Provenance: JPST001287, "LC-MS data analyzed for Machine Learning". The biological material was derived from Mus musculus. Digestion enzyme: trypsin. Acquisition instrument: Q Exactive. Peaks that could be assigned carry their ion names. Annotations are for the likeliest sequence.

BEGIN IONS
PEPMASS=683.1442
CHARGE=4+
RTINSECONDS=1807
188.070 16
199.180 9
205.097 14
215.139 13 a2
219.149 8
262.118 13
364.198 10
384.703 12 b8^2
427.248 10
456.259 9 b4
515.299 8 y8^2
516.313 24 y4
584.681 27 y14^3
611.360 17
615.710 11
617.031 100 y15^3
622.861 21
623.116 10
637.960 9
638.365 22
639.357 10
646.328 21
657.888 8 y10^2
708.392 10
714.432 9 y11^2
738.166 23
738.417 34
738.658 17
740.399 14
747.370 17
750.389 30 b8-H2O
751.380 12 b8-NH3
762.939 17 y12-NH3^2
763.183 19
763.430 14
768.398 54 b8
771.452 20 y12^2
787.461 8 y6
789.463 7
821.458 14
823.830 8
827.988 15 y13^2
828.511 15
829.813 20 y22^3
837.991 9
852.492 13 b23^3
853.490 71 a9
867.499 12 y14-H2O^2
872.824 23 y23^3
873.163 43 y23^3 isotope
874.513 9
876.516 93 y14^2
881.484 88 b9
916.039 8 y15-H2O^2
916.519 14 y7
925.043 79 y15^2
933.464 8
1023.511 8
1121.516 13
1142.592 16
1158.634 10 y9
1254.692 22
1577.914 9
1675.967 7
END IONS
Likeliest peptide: IEGRPGASLPPLNLK(+28.03)ELEK(+28.03)DLIDR, probable, 90%
Modified residues: dimethylation on K15 and dimethylation on K19
Elemental formula: C122H209N33O37
Calculated mass: 2728.5487 Da
Intensity explained: 63%
Bonds covered: 16 of 23
Neutral mass: 2728.548 Da
Residues whose order the peaks leave open: G3-R4, P5-S8, K19-D20, L21-D23